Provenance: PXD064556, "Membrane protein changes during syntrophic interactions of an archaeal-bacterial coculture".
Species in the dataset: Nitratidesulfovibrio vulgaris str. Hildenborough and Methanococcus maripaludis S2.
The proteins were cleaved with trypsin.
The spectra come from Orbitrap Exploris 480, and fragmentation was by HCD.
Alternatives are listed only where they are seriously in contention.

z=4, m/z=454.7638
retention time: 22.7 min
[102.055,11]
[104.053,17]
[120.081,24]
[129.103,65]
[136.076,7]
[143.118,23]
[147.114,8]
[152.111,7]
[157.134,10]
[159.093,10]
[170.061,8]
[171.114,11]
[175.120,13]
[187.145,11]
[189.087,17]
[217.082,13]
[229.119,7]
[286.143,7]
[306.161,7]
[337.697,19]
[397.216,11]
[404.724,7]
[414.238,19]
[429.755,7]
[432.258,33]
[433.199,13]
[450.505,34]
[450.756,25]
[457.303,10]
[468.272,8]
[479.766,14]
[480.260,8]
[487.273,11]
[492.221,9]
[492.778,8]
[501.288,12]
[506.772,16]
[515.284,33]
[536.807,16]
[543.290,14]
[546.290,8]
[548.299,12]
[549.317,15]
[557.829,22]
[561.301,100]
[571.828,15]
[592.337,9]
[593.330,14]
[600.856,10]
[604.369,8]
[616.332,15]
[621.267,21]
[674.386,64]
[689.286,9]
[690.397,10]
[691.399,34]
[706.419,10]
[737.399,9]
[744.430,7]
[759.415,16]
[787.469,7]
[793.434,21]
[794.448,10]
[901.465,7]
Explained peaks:
| m/z | ion |
|---|---|
| 147.114 | y1 |
| 152.111 | y2^2 |
| 432.258 | y3 |
| 561.301 | y4 |
| 674.386 | y5 |
| 337.697 | y5^2 |
| 787.469 | y6 |
| 429.755 | y7^2 |
| 487.273 | y8^2 |
| 536.807 | y9^2 |
| 600.856 | y10^2 |
| 468.272 | y12^3 |
| 759.415 | y13^2 |
| 414.238 | b4 |
| 515.284 | b5 |
| 616.332 | b6 |
| 744.430 | b7 |
| 479.766 | b9^2 |
| 571.828 | b11^2 |
| 129.103 | y1-H2O |
| 543.290 | y4-H2O |
| 592.337 | y10-NH3^2 |
| 506.772 | b10-NH3^2 |
| 450.505 | precursor-NH3^4 |
| 143.118 | int(GI-CO) |
| 171.114 | int(GI) |
| 189.087 | int(DT-CO) |
| 217.082 | int(DT) |
| 229.119 | int(ID) |
| 286.143 | int(GID) |
| 102.055 | imm. E |
| 450.756 | precursor-NH3^4 M+1 |
Best candidate: KGIDTTKVDALLEERK, very high, 99%
Mods: none
Mass error: +8.8 ppm
Intensity explained: 63%
Bond coverage: 13 of 15
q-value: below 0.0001
From protein: Cysteine--tRNA ligase (cysS, Q72BQ5)
Position in protein: 433-448
Precursor neutral mass: 1815.026 Da
Order taken from the database: K1-I3